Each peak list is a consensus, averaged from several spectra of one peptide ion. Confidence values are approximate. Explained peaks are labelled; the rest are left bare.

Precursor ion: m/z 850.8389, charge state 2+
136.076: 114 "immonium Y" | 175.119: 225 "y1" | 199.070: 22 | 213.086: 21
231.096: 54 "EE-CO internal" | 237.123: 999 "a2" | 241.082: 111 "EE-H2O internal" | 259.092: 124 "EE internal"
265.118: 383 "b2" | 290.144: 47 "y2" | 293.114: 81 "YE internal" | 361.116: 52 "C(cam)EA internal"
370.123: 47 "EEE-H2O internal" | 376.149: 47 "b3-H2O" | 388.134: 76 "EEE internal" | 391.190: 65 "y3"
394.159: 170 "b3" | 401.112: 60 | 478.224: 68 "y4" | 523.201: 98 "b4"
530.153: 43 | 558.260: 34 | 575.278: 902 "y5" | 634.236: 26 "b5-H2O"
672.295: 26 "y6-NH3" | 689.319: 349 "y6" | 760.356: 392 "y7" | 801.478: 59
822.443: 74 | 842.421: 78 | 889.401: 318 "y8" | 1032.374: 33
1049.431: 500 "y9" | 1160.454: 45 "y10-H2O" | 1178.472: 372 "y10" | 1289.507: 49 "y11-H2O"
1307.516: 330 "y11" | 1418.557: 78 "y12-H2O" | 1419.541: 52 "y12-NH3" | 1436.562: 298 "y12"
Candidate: TYEEEC(cam)EANPSTDR 0.99
Mods: carbamidomethylation on C6; Monoisotopic mass: 1699.6632 Da; From protein: Carbamoyl phosphate synthase large chain (carB, P00968); Position in protein: 546-559; Protein's organism: Escherichia coli; Order taken from the database: T1-Y2

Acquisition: Biological source: Escherichia coli. Fragmentation by HCD.